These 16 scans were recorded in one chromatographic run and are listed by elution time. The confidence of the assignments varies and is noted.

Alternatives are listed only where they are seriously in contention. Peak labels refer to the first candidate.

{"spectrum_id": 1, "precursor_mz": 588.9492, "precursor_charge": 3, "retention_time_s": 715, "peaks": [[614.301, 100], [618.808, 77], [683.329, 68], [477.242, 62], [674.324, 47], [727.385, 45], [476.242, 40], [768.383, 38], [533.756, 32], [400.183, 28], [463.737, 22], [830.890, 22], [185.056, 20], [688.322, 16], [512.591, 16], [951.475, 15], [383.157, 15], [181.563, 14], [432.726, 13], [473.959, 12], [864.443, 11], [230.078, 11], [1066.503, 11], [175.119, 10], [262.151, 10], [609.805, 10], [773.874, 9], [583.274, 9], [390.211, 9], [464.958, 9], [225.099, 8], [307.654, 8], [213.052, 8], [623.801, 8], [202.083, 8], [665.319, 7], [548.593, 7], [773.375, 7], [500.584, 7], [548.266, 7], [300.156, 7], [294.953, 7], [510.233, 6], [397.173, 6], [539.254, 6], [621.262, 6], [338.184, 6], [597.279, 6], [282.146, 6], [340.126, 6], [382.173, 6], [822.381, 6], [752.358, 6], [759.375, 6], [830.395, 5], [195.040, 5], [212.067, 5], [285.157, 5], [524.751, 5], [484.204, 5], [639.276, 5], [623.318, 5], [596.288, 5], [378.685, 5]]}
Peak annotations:
175.119 y1
262.151 y2
390.211 y3
477.242 y4
614.301 y5
307.654 y5 2+
727.385 y6
864.443 y7
432.726 y7 2+
951.475 y8
476.242 y8 2+
1066.503 y9
533.756 y9 2+
618.808 y10 2+
683.329 y11 2+
768.383 y12 2+
512.591 y12 3+
230.078 b2
400.183 b3
688.322 b11 2+
596.288 y5-H2O
597.279 y5-NH3
524.751 y9-H2O 2+
609.805 y10-H2O 2+
674.324 y11-H2O 2+
759.375 y12-H2O 2+
212.067 b2-H2O
213.052 b2-NH3
382.173 b3-H2O
383.157 b3-NH3
202.083 a2
583.274 p-NH3 3+
225.099 internal-SH
282.146 internal-K[Acetyl]E-H2O
285.157 internal-NK[Acetyl]
300.156 internal-K[Acetyl]E
338.184 internal-SHL
340.126 internal-DSH
510.233 internal-K[Acetyl]DSH
Peptide matches:
* DNK[Acetyl]EK[Acetyl]DSHLHSQSR 90%
Elemental formula: C71H113N25O28
Monoisotopic mass: 1763.8187 Da
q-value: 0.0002
From protein: RNA cytidine acetyltransferase (KRE33, P53914)
Protein positions: 450-463
Protein's organism: Saccharomyces cerevisiae

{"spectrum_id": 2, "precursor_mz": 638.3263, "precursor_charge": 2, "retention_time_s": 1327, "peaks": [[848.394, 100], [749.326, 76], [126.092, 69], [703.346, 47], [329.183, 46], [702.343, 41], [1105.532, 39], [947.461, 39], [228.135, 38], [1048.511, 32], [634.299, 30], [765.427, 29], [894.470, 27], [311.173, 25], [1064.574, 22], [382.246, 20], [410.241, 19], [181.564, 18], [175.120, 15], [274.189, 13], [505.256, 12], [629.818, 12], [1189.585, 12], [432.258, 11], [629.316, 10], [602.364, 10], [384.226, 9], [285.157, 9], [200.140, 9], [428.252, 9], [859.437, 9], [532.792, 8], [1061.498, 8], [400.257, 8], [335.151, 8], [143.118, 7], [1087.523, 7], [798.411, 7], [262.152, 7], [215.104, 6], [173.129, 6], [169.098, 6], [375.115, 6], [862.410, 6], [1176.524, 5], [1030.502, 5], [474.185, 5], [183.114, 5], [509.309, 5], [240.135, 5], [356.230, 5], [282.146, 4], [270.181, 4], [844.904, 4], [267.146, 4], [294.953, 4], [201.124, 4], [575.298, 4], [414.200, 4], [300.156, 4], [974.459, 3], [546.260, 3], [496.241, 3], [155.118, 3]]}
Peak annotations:
175.120 y1
335.151 y2
505.256 y3
634.299 y4
749.326 y5
848.394 y6
947.461 y7
1048.511 y8
1105.532 y9
228.135 b2
329.183 b3
428.252 b4
1030.502 y8-H2O
1087.523 y9-H2O
311.173 b3-H2O
410.241 b4-H2O
509.309 b5-H2O
143.118 a1
200.140 a2
400.257 a4
629.316 p-H2O 2+
173.129 internal-TV-CO
183.114 internal-TV-H2O
201.124 internal-TV
215.104 internal-VD
282.146 internal-EK[Acetyl]-H2O
300.156 internal-EK[Acetyl]
126.092 imm. K(ac)-NH3
629.818 p-H2O 2+ 13C
Peptide matches:
* K[Acetyl]GTVVDEK[Acetyl]C[Carbamidomethyl]R 90%
Elemental formula: C52H90N16O19S
Monoisotopic mass: 1274.6289 Da
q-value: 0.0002
From protein: General transcription and DNA repair factor IIH helicase subunit XPD/RAD3 (RAD3, P06839)
Protein positions: 125-134
Protein's organism: Saccharomyces cerevisiae

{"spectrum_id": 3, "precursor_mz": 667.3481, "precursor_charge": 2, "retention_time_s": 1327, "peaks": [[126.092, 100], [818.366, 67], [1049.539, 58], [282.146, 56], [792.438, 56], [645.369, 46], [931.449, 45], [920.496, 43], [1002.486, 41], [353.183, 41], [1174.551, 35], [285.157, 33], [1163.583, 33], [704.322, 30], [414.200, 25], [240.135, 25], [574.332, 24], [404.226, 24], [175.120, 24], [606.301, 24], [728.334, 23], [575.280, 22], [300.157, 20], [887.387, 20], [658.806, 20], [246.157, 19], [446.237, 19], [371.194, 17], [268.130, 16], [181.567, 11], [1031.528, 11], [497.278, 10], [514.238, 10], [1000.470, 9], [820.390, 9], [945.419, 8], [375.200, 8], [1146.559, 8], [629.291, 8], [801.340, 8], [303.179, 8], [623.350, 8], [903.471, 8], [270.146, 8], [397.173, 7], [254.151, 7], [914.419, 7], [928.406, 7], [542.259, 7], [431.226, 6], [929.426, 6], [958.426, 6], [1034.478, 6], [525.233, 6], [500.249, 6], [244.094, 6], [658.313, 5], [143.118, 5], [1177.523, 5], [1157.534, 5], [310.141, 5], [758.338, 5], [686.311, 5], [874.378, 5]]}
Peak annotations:
175.120 y1
303.179 y2
404.226 y3
574.332 y4
645.369 y5
792.438 y6
920.496 y7
1049.539 y8
1163.583 y9
285.157 b2
414.200 b3
542.259 b4
1031.528 b8
903.471 y7-NH3
1146.559 y9-NH3
268.130 b2-NH3
397.173 b3-NH3
525.233 b4-NH3
143.118 a1
126.092 imm. K(ac)-NH3
Peptide matches:
* K[Acetyl]NEQFAK[Acetyl]TQR 90%
Elemental formula: C57H92N18O19
Monoisotopic mass: 1332.6786 Da
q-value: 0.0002
From protein: Multisite-specific tRNA:(cytosine-C(5))-methyltransferase (NCL1, P38205)
Protein positions: 127-136
Protein's organism: Saccharomyces cerevisiae

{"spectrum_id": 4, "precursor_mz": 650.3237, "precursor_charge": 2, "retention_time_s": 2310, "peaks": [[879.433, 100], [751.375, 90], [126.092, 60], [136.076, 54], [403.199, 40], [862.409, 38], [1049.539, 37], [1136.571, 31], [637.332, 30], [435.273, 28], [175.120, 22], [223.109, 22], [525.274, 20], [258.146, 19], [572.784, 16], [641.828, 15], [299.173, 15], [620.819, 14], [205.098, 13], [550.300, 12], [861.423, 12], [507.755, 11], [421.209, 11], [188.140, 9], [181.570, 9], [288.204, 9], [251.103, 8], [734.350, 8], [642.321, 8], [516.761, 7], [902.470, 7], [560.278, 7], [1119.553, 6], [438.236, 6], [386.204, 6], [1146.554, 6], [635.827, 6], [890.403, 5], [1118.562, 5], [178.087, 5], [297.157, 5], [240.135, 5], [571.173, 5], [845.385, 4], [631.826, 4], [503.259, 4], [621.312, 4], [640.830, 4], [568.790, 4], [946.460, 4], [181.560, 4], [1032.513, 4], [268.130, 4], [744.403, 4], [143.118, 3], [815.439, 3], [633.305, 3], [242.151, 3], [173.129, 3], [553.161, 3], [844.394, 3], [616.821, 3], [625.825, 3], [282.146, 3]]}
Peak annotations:
175.120 y1
288.204 y2
435.273 y3
550.300 y4
637.332 y5
751.375 y6
879.433 y7
1049.539 y8
525.274 y8 2+
1136.571 y9
568.790 y9 2+
251.103 b2
421.209 b3
734.350 y6-NH3
861.423 y7-H2O
862.409 y7-NH3
1032.513 y8-NH3
516.761 y8-NH3 2+
1118.562 y9-H2O
1119.553 y9-NH3
560.278 y9-NH3 2+
403.199 b3-H2O
223.109 a2
240.135 internal-SK[Acetyl]-H2O
258.146 internal-SK[Acetyl]
299.173 internal-K[Acetyl]Q
386.204 internal-SK[Acetyl]Q
126.092 imm. K(ac)-NH3
136.076 imm. Y
143.118 imm. K(ac)
Peptide matches:
* YSK[Acetyl]QNSDFLR 99%
Elemental formula: C57H86N16O19
Monoisotopic mass: 1298.6255 Da
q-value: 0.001
From protein: Aromatic amino acid aminotransferase 2 (ARO9, P38840)
Protein positions: 472-481
Protein's organism: Saccharomyces cerevisiae

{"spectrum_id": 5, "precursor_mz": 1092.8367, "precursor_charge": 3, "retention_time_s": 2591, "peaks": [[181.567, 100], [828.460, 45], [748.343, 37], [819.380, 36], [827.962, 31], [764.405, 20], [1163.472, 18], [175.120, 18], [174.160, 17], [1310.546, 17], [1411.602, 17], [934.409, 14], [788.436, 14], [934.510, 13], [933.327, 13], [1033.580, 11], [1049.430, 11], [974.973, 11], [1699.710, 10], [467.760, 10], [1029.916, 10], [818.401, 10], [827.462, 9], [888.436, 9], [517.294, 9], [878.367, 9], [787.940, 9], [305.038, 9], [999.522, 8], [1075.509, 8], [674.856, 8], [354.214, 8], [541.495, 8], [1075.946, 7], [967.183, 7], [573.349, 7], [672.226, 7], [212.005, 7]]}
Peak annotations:
175.120 y1
748.343 y7
819.380 y8
934.409 y9
1049.430 y10
1163.472 y11
1310.546 y12
1411.602 y13
764.405 b6
934.510 b7
467.760 b7 2+
1033.580 b8
517.294 b8 2+
888.436 b15-H2O 2+
974.973 b17-NH3 2+
Peptide matches:
* LRDELHK[Acetyl]VANEETDTATFNDDAPSGATC[Carbamidomethyl]R with an M+1 precursor 55%
* LRDELHK[Acetyl]VAN[Deamidated]EETDTATFNDDAPSGATC[Carbamidomethyl]R 35%
From protein: ERAD-associated E3 ubiquitin-protein ligase DOA10 (SSM4, P40318)
Protein positions: 12-40
Protein's organism: Saccharomyces cerevisiae

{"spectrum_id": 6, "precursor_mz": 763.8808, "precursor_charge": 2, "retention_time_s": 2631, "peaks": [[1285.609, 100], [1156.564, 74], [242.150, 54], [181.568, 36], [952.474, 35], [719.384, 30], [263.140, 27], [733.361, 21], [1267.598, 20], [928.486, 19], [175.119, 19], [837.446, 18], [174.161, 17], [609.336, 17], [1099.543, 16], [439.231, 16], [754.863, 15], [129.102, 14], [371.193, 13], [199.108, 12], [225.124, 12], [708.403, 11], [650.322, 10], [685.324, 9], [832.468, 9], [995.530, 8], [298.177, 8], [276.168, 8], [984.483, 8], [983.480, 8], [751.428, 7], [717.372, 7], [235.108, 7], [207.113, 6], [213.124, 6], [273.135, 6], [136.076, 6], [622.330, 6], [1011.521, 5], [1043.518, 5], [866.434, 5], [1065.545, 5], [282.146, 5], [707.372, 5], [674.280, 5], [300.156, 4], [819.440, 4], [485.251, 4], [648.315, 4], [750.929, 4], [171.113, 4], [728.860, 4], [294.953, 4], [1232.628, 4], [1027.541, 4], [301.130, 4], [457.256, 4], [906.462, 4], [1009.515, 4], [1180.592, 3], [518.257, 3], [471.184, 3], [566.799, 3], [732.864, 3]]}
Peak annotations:
175.119 y1
276.168 y2
439.231 y3
609.336 y4
708.403 y5
837.446 y6
952.474 y7
1099.543 y8
1156.564 y9
1285.609 y10
242.150 b2
371.193 b3
819.440 y6-H2O
1267.598 y10-H2O
225.124 b2-NH3
282.146 internal-K[Acetyl]E-H2O
300.156 internal-K[Acetyl]E
136.076 imm. Y
Peptide matches:
* AK[Acetyl]EGFDEVK[Acetyl]YTR 90%
Elemental formula: C68H103N17O23
Monoisotopic mass: 1525.7413 Da
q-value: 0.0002
From protein: ATP-dependent DNA helicase MPH1 (MPH1, P40562)
Protein positions: 487-498
Protein's organism: Saccharomyces cerevisiae

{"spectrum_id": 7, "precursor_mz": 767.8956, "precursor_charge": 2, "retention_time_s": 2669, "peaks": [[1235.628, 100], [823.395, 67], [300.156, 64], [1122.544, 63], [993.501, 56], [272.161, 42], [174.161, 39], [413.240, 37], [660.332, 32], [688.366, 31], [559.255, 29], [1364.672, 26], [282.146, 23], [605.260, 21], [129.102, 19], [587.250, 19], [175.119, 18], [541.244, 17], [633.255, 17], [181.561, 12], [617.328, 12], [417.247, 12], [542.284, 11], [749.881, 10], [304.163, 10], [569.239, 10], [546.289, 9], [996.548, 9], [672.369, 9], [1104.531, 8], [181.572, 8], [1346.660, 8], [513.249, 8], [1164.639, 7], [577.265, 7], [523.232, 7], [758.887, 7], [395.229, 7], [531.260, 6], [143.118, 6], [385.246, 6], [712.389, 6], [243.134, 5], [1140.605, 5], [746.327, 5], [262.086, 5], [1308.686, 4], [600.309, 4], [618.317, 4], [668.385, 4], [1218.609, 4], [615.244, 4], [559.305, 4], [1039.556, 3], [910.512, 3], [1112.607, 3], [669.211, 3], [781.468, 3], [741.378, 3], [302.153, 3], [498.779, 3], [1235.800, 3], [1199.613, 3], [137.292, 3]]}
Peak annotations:
175.119 y1
304.163 y2
417.247 y3
546.289 y4
660.332 y5
823.395 y6
993.501 y7
1122.544 y8
1235.628 y9
618.317 y9 2+
1364.672 y10
300.156 b2
413.240 b3
542.284 b4
712.389 b5
1104.531 y8-H2O
1218.609 y9-NH3
1346.660 y10-H2O
282.146 b2-H2O
395.229 b3-H2O
143.118 a1
272.161 a2
385.246 a3
758.887 p-H2O 2+
243.134 internal-EL
577.265 internal-EK[Acetyl]YN
Peptide matches:
* K[Acetyl]ELEK[Acetyl]YNELER 90%
Elemental formula: C67H107N17O24
Monoisotopic mass: 1533.7675 Da
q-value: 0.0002
From protein: Structural maintenance of chromosomes protein 3 (SMC3, P47037)
Protein positions: 215-225
Protein's organism: Saccharomyces cerevisiae

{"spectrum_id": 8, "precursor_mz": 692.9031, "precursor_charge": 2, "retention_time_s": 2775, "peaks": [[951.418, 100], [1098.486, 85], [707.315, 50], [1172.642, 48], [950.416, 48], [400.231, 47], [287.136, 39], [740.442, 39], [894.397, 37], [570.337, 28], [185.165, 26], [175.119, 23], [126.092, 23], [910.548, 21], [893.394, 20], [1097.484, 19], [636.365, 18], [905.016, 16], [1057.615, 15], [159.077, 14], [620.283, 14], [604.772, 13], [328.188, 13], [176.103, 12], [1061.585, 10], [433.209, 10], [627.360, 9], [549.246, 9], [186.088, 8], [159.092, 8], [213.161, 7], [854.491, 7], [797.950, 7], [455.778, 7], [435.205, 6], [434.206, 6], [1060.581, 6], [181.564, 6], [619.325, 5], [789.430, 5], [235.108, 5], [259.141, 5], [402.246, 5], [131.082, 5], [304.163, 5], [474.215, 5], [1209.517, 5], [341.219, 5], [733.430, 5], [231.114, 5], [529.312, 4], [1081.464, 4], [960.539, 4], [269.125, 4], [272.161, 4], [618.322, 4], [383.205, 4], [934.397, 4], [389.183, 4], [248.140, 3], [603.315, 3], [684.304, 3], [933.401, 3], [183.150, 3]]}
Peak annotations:
175.119 y1
400.231 y3
570.337 y4
740.442 y5
910.548 y6
455.778 y6 2+
1057.615 y7
529.312 y7 2+
1172.642 y8
636.365 y9 2+
213.161 b2
328.188 b3
383.205 y3-NH3
185.165 a2
433.209 internal-DFK[Acetyl]
603.315 internal-DFK[Acetyl]K[Acetyl]
126.092 imm. K(ac)-NH3
Peptide matches:
* LVDFK[Acetyl]K[Acetyl]K[Acetyl]PQR 90%
Elemental formula: C64H105N17O17
Monoisotopic mass: 1383.7874 Da
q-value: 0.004
From protein: Tyrosine-protein phosphatase YVH1 (YVH1, Q02256)
Protein positions: 101-110
Protein's organism: Saccharomyces cerevisiae

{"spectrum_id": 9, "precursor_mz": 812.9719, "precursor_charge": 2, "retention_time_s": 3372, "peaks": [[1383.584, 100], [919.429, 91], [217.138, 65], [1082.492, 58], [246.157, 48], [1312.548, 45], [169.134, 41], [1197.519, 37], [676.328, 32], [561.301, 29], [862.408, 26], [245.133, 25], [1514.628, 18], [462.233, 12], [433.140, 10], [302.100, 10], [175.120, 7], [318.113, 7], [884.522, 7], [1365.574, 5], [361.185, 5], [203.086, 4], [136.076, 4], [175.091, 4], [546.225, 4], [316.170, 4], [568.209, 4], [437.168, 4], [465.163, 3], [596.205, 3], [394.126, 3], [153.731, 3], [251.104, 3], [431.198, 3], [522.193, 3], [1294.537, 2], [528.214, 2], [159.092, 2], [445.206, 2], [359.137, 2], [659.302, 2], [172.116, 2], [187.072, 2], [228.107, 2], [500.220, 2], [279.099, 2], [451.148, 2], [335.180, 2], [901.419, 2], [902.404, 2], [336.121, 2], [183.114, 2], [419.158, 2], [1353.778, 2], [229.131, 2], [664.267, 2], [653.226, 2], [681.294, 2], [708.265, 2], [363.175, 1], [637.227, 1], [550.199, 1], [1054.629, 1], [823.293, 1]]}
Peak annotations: no ion series assigned
Peptide matches: unassigned

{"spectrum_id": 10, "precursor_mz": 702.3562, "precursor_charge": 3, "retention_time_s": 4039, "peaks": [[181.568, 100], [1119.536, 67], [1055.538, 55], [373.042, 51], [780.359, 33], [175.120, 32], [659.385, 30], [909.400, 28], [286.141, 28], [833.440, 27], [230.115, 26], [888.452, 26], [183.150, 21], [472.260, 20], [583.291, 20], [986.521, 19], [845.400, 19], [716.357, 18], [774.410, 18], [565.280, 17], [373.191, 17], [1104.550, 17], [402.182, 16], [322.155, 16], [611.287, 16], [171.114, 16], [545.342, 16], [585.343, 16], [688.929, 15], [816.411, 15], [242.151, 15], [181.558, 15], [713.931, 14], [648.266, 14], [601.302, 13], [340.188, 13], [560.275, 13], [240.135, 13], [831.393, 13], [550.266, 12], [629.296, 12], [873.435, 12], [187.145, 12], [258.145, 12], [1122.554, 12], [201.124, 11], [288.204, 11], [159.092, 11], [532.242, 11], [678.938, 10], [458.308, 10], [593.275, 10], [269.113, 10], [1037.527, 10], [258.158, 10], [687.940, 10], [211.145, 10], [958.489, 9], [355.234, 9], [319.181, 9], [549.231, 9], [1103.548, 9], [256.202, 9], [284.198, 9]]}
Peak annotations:
175.120 y1
322.155 y2
550.266 y4
780.359 y6
909.400 y7
1119.536 y9
560.275 y9 2+
472.260 b4
585.343 b5
373.191 b6 2+
816.411 b7
986.521 b8
258.158 y2-CH4SO
716.357 y6-CH4SO
845.400 y7-CH4SO
958.489 y8-CH4SO
1055.538 y9-CH4SO
340.188 internal-PLE
355.234 internal-AK[Acetyl]I
402.182 internal-C[Carbamidomethyl]AK[Acetyl]
Peptide matches:
* VMAK[Acetyl]IC[Carbamidomethyl]AK[Acetyl]PLETELDM[Oxidation]R 75%

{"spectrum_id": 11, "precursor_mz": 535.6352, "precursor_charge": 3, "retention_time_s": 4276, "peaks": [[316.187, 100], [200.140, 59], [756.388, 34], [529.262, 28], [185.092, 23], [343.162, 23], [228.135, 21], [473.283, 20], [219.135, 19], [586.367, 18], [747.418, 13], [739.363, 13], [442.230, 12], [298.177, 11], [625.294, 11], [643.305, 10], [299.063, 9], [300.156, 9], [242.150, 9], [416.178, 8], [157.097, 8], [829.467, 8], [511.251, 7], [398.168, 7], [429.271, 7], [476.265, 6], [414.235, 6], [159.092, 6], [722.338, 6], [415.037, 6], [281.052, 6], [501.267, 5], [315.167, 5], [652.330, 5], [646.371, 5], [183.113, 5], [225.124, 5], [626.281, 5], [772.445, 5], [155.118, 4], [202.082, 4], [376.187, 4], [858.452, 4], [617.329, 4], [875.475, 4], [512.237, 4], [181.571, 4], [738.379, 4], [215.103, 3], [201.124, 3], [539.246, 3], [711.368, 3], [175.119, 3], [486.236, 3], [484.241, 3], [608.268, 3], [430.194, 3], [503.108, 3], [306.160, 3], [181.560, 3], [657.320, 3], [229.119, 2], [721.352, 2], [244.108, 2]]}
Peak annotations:
175.119 y1
306.160 y2
476.265 y3
646.371 y4
747.418 y5
875.475 y6
242.150 b2
617.329 b5
858.452 y6-NH3
225.124 b2-NH3
Peptide matches:
* LQIFDIQTK[Acetyl]K[Acetyl]MR 40%

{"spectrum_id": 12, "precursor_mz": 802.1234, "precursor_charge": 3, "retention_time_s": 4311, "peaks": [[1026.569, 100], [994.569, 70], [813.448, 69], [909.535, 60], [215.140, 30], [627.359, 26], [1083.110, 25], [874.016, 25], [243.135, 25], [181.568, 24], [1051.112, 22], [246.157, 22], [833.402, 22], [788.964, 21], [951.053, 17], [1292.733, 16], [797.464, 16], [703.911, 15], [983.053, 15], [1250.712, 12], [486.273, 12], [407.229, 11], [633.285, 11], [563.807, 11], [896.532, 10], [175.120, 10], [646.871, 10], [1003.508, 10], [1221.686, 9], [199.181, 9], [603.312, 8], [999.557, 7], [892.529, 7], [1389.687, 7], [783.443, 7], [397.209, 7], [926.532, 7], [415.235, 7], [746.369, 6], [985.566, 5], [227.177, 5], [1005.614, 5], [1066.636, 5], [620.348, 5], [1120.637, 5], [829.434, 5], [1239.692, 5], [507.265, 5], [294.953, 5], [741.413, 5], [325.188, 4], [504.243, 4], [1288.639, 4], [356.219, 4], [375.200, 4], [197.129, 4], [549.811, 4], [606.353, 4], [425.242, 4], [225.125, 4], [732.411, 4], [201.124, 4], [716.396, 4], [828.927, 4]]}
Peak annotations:
175.120 y1
627.359 y5
797.464 y6
896.532 y7
1066.636 y8
1292.733 y10
646.871 y10 2+
227.177 b2
994.569 b17 2+
985.566 b17-H2O 2+
199.181 a2
325.188 internal-PLN
356.219 internal-LLE
397.209 internal-K[Acetyl]PE
Peptide matches:
* LLLESIDASK[Acetyl]PEK[Acetyl]VK[Acetyl]PLNQR 30%

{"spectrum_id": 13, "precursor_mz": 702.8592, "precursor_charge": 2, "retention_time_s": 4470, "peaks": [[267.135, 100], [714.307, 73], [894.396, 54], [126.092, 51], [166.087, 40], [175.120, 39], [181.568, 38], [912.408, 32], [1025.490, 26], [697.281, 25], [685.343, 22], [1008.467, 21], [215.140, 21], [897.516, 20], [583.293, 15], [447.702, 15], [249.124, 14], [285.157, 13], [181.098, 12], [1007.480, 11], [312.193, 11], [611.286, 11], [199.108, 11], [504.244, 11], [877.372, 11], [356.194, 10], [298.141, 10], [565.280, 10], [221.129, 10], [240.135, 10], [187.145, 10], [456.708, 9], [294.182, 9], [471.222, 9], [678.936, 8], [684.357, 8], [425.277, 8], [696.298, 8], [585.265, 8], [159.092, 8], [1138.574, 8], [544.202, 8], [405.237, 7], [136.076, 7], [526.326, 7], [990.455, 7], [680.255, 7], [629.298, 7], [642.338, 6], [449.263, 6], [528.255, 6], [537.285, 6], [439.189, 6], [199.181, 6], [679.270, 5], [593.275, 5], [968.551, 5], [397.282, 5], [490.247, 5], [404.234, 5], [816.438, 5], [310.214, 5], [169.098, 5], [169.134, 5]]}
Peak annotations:
166.087 y1
267.135 y2
285.157 b2
356.194 b3
471.222 b4
585.265 b5
714.307 b6
912.408 b8
456.708 b8 2+
1025.490 b9
1138.574 b10
249.124 y2-H2O
696.298 b6-H2O
697.281 b6-NH3
894.396 b8-H2O
447.702 b8-H2O 2+
1007.480 b9-H2O
1008.467 b9-NH3
504.244 b9-H2O 2+
181.098 internal-PT-H2O
187.145 internal-TL-CO
199.108 internal-PT
215.140 internal-TL
294.182 internal-PTL-H2O
312.193 internal-PTL
425.277 internal-PTLI
526.326 internal-PTLIT
126.092 imm. K(ac)-NH3
Peptide matches:
* K[Acetyl]NADNEPTLITF 99%
Elemental formula: C62H97N15O22
Monoisotopic mass: 1403.6933 Da
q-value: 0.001
From protein: L-2-aminoadipate reductase (LYS2, P07702)
Protein positions: 733-744
Protein's organism: Saccharomyces cerevisiae

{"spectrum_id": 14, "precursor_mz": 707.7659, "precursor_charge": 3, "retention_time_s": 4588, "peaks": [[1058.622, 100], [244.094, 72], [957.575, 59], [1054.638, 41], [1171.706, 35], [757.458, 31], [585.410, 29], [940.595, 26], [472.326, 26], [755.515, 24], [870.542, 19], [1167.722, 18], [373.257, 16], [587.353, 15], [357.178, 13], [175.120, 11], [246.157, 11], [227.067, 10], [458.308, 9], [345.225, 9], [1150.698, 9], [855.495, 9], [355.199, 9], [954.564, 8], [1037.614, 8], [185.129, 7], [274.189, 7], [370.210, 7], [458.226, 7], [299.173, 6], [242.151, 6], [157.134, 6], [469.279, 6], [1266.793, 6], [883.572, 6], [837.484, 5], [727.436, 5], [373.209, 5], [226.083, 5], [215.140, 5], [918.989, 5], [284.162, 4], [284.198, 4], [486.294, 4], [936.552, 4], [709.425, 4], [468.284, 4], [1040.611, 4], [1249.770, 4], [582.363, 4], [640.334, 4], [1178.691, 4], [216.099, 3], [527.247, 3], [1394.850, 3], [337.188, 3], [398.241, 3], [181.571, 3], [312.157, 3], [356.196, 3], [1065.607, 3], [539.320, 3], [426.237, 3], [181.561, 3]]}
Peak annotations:
175.120 y1
274.189 y2
373.257 y3
472.326 y4
585.410 y5
755.515 y6
883.572 y7
940.595 y8
1054.638 y9
1167.722 y10
1266.793 y11
1394.850 y12
185.129 b2
373.209 b4
486.294 b5
727.436 b7
855.495 b8
954.564 b9
1037.614 y9-NH3
1150.698 y10-NH3
1249.770 y11-NH3
355.199 b4-H2O
468.284 b5-H2O
539.320 b6-H2O
709.425 b7-H2O
837.484 b8-H2O
936.552 b9-H2O
157.134 a2
356.196 internal-GQK[Acetyl]
370.210 internal-AK[Acetyl]Q
398.241 internal-K[Acetyl]QV
469.279 internal-AK[Acetyl]QV
Peptide matches:
* LASTIAK[Acetyl]QVLNGQK[Acetyl]IVVVR 90%
Elemental formula: C95H169N27O27
Monoisotopic mass: 2120.2681 Da
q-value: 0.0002
From protein: Large ribosomal subunit protein uL13B (RPL16B, P26785)
Protein positions: 18-36
Protein's organism: Saccharomyces cerevisiae

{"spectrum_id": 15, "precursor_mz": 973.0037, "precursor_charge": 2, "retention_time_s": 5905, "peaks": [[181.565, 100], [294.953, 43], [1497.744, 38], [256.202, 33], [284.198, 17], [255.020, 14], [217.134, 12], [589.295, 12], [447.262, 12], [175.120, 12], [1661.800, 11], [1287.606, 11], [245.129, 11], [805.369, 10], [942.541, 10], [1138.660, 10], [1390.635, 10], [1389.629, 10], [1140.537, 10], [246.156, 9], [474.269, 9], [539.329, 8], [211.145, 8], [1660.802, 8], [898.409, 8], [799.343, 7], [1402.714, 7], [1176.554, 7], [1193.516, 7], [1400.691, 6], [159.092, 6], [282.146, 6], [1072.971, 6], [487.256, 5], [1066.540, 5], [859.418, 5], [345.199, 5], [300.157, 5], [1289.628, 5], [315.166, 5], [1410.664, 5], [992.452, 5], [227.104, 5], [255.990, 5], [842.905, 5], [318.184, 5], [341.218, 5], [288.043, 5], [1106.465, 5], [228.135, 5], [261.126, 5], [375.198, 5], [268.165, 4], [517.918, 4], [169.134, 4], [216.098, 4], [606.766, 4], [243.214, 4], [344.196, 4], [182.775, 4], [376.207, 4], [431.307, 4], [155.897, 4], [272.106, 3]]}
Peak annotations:
175.120 y1
799.343 y6
898.409 y7
1140.537 y9
1287.606 y10
1400.691 y11
1497.744 y12
1660.802 y13
284.198 b2
447.262 b3
256.202 a2
487.256 internal-PLFE
1661.800 y13 13C
Peptide matches:
* K[Acetyl]LYPLFEIVSNEMYR with an M+1 precursor 95%
Elemental formula: C91H138N20O25S
Monoisotopic mass: 1942.9863 Da
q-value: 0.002
From protein: Protein SST2 (SST2, P11972)
Protein positions: 655-669
Protein's organism: Saccharomyces cerevisiae

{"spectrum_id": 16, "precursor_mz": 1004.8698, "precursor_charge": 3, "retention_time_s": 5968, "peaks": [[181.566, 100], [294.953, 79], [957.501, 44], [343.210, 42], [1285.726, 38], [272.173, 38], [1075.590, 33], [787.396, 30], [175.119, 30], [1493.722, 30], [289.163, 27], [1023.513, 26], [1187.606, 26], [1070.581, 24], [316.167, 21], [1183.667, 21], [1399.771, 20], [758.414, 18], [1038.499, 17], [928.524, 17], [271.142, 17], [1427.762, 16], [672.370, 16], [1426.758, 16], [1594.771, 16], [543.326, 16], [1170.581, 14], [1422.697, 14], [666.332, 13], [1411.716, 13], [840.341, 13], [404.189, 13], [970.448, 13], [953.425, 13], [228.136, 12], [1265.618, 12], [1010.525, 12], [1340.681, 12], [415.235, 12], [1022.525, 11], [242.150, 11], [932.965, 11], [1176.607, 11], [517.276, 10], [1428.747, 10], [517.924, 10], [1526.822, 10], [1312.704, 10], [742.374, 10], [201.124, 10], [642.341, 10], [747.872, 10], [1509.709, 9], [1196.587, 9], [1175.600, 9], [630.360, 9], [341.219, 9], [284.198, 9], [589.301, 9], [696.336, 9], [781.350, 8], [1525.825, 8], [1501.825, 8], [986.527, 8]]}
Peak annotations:
175.119 y1
289.163 y2
404.189 y3
517.276 y4
630.360 y5
758.414 y6
928.524 y7
1075.590 y8
1285.726 y10
1399.771 y11
1312.704 y22 2+
696.336 b7
1023.513 b10
1170.581 b11
1340.681 b12
1411.716 b13
986.527 y16-H2O 2+
747.872 b14-H2O 2+
Peptide matches:
* DSVSLGHLDVFK[Acetyl]ATTNPIFK[Acetyl]QILDNR 90%
Elemental formula: C135H214N36O42
Monoisotopic mass: 3011.5716 Da
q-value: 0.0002
From protein: Myosin-4 (MYO4, P32492)
Protein positions: 584-609
Protein's organism: Saccharomyces cerevisiae

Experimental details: Derived from Saccharomyces cerevisiae. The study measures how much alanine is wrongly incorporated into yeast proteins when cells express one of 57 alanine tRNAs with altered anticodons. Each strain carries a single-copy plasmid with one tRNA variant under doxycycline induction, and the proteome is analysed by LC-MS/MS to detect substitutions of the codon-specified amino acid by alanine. Conditions of this sample: material: cells; medium: medium lacking leucine and uracil. The proteins were cleaved with trypsin. Instrument: Orbitrap Eclipse, HCD.